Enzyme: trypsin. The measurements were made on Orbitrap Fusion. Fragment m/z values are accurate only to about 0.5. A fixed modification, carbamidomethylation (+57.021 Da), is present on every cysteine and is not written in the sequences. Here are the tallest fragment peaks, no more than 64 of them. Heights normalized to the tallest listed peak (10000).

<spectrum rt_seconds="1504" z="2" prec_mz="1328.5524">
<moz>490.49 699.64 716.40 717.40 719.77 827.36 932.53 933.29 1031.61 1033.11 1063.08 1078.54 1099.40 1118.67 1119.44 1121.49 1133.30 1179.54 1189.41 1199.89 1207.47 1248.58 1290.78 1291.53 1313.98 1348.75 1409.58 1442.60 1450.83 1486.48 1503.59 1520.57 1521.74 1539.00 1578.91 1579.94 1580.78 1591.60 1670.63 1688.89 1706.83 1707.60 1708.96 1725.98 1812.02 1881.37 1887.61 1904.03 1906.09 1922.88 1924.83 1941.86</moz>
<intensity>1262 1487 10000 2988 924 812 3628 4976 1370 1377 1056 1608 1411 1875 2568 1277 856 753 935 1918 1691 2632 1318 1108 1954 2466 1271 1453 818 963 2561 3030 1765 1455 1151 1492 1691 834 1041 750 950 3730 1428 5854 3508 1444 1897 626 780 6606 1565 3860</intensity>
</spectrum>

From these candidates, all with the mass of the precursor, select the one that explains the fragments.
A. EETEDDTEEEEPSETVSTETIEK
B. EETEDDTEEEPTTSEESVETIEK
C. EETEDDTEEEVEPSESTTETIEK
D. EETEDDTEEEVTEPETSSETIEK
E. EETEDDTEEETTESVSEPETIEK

Answer: E
Matching b and y ions: 7 for A, 7 for B, 6 for C, 6 for D and 14 for E.

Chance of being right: 0.99
Explained peaks: 716.40: y6, 1922.88: b17-H2O, 932.53: y8, 1520.57: b13-H2O, 717.40: y6 isotope, 1348.75: y12, 1199.89: y21++, 1118.67: y10, 1521.74: b13-H2O isotope, 1207.47: b10, 1078.54: b9, 1031.61: y9, 1409.58: b12, 490.49: y4, 1578.91: y14, 1189.41: b10-H2O, 1179.54: a10